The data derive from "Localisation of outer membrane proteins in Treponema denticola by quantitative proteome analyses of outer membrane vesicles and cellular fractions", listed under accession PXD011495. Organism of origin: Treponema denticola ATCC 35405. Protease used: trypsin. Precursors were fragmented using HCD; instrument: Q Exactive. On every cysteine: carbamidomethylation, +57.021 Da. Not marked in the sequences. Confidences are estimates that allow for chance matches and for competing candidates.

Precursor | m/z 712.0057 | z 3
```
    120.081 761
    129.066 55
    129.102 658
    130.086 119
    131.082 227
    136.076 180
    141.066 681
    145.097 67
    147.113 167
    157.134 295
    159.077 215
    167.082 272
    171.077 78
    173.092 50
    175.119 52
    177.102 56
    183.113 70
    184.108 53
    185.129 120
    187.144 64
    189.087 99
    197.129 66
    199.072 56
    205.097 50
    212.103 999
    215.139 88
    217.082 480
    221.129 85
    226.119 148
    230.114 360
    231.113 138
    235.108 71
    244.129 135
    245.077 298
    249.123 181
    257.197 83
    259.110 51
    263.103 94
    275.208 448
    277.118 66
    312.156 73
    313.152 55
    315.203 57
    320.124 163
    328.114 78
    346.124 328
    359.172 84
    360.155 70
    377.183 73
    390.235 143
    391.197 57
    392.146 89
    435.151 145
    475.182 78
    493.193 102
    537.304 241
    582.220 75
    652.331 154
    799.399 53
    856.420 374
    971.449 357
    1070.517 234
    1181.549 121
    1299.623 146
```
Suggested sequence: GTALTDEFTQVDGFDFDKK
Est. probability: 99%
Theoretical neutral mass: 2132.9902 Da
Intensity explained: 89%
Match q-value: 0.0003
Source protein: Peptidase S9 prolyl oligopeptidase catalytic domain-containing protein (TDE_0100, Q73RI8)
Residues: 186-204
Neutral mass: 2132.995 Da
Stretches of unproven order: G1-T2, L4-F8, T9-Q10
Ions assigned: y1 at 147.11, y2 at 275.21, y3 at 390.24, y4 at 537.30, y5 at 652.33, y6 at 799.40, y7 at 856.42, y8 at 971.45, y9 at 1070.52, y11 at 1299.62, b2 at 159.08, b3 at 230.11, y1-18 at 129.10, y1-17 at 130.09, y2-18 at 257.20, y6-18^2 at 391.20, y10-17 at 1181.55, b2-18 at 141.07, b3-18 at 212.10, a2 at 131.08, TA-28 internal at 145.10, AL-28 internal at 157.13, TA internal at 173.09, GF-28 internal at 177.10, AL internal at 185.13, LT-28 internal at 187.14, TD-28 internal at 189.09, LT-18 internal at 197.13, TD-18 internal at 199.07, GF internal at 205.10, LT internal at 215.14, TD internal at 217.08, FT-28 internal at 221.13, FT-18 internal at 231.11, FD-28 internal at 235.11, DK internal at 244.13, DE internal at 245.08, FT internal at 249.12, EF-18 internal at 259.11, FD internal at 263.10, EF internal at 277.12, DGF internal at 320.12, TDE-18 internal at 328.11, TDE internal at 346.12, FTQ-18 internal at 359.17, FTQ internal at 377.18, DEF internal at 392.15, DGFD internal at 435.15, TDEF internal at 493.19, immonium F at 120.08